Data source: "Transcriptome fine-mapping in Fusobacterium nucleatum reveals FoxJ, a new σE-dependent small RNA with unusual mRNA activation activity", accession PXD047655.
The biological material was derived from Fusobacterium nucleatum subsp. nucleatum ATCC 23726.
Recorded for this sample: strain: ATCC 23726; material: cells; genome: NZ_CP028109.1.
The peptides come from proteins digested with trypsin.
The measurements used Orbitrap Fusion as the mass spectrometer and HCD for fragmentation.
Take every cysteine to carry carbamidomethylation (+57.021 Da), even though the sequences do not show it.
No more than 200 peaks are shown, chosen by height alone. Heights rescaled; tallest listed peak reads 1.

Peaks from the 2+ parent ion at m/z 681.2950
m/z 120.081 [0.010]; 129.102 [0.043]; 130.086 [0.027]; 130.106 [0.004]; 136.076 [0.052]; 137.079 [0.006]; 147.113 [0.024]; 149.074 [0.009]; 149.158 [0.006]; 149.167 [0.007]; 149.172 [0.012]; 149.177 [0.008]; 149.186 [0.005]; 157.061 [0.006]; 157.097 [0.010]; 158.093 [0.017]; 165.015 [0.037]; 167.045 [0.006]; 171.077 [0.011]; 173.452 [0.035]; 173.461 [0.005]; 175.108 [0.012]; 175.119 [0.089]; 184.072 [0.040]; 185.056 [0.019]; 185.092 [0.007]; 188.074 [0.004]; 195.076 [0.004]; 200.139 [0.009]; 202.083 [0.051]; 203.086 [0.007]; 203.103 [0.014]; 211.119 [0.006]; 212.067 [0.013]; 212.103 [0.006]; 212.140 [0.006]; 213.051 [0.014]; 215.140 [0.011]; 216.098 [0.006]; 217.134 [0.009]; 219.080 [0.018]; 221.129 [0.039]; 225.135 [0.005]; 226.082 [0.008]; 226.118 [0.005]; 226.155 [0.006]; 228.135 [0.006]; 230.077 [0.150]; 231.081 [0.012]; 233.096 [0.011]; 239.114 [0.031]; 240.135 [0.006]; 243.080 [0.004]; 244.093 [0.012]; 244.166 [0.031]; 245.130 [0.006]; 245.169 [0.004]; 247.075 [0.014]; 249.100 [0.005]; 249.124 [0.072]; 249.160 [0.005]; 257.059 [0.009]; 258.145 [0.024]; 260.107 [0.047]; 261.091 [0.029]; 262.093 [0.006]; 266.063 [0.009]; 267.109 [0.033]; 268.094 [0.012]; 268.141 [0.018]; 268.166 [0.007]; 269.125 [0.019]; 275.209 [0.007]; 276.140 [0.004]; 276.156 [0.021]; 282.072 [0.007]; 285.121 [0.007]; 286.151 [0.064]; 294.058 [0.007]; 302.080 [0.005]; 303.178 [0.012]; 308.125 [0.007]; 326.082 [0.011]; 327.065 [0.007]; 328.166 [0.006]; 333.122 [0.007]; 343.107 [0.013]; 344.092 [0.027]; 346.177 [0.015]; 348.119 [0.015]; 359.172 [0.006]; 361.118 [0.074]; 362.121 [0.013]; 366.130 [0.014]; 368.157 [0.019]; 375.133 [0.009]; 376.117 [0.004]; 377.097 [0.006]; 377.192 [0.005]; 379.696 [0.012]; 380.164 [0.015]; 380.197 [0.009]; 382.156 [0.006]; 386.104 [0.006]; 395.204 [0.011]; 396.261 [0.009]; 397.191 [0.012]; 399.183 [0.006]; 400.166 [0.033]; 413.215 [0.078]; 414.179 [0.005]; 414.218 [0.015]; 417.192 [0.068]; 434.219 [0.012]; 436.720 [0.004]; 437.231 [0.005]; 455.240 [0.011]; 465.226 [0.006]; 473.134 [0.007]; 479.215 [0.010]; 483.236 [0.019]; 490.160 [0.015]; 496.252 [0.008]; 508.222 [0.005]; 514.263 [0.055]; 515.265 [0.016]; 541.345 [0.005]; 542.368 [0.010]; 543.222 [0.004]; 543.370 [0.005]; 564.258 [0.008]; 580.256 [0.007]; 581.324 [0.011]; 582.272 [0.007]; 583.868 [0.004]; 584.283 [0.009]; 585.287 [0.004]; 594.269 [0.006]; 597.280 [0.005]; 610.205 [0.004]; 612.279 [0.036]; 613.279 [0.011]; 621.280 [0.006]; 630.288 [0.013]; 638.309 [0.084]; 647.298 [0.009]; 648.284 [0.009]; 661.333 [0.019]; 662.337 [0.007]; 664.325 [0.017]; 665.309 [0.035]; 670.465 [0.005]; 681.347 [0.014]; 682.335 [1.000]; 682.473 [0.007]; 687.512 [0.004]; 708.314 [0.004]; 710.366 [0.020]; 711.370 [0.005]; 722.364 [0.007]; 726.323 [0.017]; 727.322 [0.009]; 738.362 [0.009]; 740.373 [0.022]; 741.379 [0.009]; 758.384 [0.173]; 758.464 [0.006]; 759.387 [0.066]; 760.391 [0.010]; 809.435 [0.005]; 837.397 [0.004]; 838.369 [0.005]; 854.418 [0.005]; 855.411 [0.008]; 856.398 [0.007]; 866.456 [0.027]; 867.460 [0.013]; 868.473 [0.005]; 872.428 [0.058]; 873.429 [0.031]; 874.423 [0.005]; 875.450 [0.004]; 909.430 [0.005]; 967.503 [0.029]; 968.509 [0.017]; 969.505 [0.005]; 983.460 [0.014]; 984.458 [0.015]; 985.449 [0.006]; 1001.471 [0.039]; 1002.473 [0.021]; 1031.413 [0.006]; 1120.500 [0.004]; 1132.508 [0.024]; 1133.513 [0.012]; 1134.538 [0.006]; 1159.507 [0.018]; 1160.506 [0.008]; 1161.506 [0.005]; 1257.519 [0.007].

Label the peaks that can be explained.
y1 +K (147.113) | y2 +E (276.156) | y3 +H (413.215) | y4 +T (514.263) | y5 +F (661.333) | y6 +P (758.384) | y6++ (379.696) | y7 +N (872.428) | y7++ (436.720) | y8 +E (1001.471) | y9 +M (1132.508) | b2 +ND (230.077) | b3 +M (361.118) | b4 +E (490.160) | y1-H2O (129.102) | y1-NH3 (130.086) | y2-H2O (258.145) | y3-H2O (395.204) | y4-H2O (496.252) | y6-H2O (740.373) | y7-H2O (854.418) | y8-H2O (983.460) | b2-H2O (212.067) | b2-NH3 (213.051) | b3-H2O (343.107) | b3-NH3 (344.092) | b4-NH3 (473.134) | a2 (202.083) | a3 (333.122) | PFT-H2O internal (328.166) | PFT internal (346.177) | NPF internal (359.172) | THE internal (368.157) | MEN internal (375.133) | DME internal (376.117) | PFTH internal (483.236) | PFTHE internal (612.279) | immonium F (120.081) | y1-H2O isotope (130.106) | a2 isotope (203.086) | b2 isotope (231.081) | b3 isotope (362.121) | y6++ isotope (380.197) | y3 isotope (414.218) | y4 isotope (515.265) | PFTHE internal isotope (613.279) | y5 isotope (662.337) | y6-H2O isotope (741.379) | y6 isotope (759.387) | y6 2nd isotope (760.391) | y7 isotope (873.429) | y8-H2O isotope (984.458) | y8 isotope (1002.473) | y9 isotope (1133.513)

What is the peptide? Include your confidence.
NDMENPFTHEK (99%)

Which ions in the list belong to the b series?
b2, b3 and b4.

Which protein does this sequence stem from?
von Willebrand factor type A domain protein (HMPREF0397_0220, D5RAI5), residues 160 to 170.

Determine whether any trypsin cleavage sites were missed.
Zero.